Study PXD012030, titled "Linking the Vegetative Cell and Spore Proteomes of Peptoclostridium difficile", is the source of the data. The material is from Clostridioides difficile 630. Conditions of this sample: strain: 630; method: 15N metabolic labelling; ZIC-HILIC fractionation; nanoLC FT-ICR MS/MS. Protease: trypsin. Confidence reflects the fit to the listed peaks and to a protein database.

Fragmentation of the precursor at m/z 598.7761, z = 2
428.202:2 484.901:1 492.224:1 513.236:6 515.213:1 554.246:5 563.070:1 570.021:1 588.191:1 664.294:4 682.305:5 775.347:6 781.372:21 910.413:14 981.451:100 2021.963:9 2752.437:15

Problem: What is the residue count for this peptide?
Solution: The peptide is 10 residues long.

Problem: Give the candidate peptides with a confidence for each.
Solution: SQAEVQYDEK (high)

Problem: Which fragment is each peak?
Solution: 554.246 (y4), 682.305 (y5), 781.372 (y6), 910.413 (y7), 981.451 (y8), 664.294 (y5-H2O)

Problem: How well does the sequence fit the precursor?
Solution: Theoretical m/z = 598.7751, thus error = +1.6 ppm.

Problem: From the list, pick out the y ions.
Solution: y4, y5, y6, y7 and y8.

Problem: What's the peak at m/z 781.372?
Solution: The peak at m/z 781.372 comes from y6, that is, the last 6 residues (VQYDEK), charge 1+.

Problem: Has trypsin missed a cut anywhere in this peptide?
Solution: Missed cleavages: none.